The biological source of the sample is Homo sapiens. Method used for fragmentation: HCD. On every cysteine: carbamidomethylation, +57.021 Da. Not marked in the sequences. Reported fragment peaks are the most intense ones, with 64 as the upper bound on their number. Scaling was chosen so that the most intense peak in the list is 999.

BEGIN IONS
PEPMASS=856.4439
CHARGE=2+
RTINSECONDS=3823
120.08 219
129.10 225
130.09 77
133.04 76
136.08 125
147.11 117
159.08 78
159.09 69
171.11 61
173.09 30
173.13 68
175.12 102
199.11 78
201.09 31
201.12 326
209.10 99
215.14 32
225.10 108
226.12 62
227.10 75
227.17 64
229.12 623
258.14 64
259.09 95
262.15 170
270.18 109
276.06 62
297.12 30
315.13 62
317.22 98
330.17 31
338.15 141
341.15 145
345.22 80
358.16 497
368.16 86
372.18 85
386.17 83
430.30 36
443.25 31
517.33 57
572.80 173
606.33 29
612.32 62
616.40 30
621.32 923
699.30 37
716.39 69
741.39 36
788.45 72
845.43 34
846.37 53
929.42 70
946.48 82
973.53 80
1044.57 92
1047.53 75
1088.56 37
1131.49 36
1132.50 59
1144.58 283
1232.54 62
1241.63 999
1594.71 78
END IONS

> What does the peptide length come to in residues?
Residues: 15.

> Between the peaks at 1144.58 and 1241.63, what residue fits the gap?
A gap of 97.05 fits proline (P), residue mass 97.05.

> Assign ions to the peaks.
171.11  internal-GL
175.12  y1
199.11  internal-PT
201.12  a2
229.12  b2
259.09  internal-EE
330.17  a3
345.22  y3
358.16  b3
372.18  internal-EEL
572.80  y10²⁺
612.32  y11-H2O²⁺
621.32  y11²⁺
716.39  y6
845.43  y7
946.48  y8
1047.53  y9
1144.58  y10
1241.63  y11

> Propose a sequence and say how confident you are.
VEELPPTTELEEGLR
ID confidence: 90%

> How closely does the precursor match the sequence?
A theoretical m/z of 856.4411 puts the error at +3.3 ppm.

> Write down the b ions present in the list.
b2 and b3.